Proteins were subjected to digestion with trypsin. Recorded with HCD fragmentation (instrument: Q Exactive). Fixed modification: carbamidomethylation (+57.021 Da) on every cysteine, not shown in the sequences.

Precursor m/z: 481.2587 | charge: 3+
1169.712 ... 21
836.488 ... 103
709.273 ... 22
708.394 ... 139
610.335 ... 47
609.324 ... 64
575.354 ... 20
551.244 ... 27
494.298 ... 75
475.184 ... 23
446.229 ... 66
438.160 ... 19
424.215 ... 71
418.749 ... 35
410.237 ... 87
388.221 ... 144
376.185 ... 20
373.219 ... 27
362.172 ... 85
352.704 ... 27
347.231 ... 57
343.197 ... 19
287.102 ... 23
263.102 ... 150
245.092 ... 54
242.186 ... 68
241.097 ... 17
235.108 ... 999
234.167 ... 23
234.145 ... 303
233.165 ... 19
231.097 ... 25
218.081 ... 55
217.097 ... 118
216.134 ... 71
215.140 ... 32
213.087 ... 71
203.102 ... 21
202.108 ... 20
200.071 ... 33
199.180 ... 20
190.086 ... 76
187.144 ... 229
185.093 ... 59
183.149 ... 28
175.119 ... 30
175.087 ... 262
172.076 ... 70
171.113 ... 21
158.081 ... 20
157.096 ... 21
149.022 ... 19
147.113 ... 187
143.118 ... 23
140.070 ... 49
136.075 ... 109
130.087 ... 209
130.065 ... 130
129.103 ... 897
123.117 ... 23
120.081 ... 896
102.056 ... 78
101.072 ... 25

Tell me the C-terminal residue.
Lysine, written K.

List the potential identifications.
* DFETLKVDFLSK (0.99)

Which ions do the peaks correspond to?
102.056 [imm(E)], 120.081 [imm(F)], 129.103 [y1-H2O], 130.087 [y1-NH3], 147.113 [y1], 187.144 [internal TL-CO], 203.102 [internal ET-CO], 213.087 [internal ET-H2O], 215.140 [internal TL], 216.134 [y2-H2O], 231.097 [internal ET], 234.145 [y2], 235.108 [a2], 242.186 [internal LK], 245.092 [b2-H2O], 263.102 [b2], 343.197 [internal KVD], 347.231 [y3], 362.172 [internal VDF], 376.185 [internal DFL], 410.237 [y7-NH3 2+], 418.749 [y7 2+], 475.184 [b4-H2O], 494.298 [y4], 609.324 [y5], 708.394 [y6], 836.488 [y7]

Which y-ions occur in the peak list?
y1, y2, y3, y4, y5, y6 and y7.